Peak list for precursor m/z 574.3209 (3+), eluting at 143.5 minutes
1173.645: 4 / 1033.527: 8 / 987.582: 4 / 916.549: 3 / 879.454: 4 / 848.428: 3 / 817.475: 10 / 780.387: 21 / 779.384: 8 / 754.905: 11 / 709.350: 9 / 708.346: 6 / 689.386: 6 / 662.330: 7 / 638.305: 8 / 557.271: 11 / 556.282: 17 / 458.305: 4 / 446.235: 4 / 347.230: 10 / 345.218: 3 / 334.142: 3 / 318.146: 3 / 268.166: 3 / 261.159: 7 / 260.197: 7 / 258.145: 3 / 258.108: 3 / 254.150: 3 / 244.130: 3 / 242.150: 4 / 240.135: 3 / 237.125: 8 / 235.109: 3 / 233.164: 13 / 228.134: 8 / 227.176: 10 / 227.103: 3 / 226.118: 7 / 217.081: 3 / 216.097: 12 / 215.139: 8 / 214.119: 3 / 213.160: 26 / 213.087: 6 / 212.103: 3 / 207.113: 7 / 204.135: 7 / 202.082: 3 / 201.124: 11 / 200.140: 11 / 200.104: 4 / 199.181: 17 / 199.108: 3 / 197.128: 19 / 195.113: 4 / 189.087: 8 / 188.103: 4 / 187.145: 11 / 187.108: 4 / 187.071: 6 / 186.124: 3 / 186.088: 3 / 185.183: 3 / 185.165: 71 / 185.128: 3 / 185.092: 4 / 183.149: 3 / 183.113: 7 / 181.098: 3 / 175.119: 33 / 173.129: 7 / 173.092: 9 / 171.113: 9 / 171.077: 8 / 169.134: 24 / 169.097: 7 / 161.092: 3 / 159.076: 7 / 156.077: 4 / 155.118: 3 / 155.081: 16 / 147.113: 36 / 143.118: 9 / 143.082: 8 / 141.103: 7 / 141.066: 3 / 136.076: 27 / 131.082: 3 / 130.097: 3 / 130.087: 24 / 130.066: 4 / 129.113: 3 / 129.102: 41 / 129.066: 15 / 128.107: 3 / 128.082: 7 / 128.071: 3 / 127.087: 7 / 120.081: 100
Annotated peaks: 120.08 (imm. F), 129.10 (y1-H2O+), 130.09 (y1-NH3+), 147.11 (y1+), 185.17 (a2+), 213.16 (b2+), 258.11 (internal GEA), 260.20 (y2+), 334.14 (internal FGE), 347.23 (y3+), 689.39 (y6+), 754.91 (y14++), 817.48 (y7+), 916.55 (y8+), 987.58 (y9+), 1173.65 (y11+)
Peptide call: VLTSFGEAVKNLDSIK (confident)
Calculated mass: 1719.9407 Da | Mass error: +0.1 ppm | Precursor neutral mass: 1719.941 Da | Order not fixed by the main ion series: V1-L2, T3-F5, G6-E7, N11-D13

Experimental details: The sample originates from Taeniopygia guttata. Protease used: trypsin. Spectra from Q Exactive, fragmentation method HCD.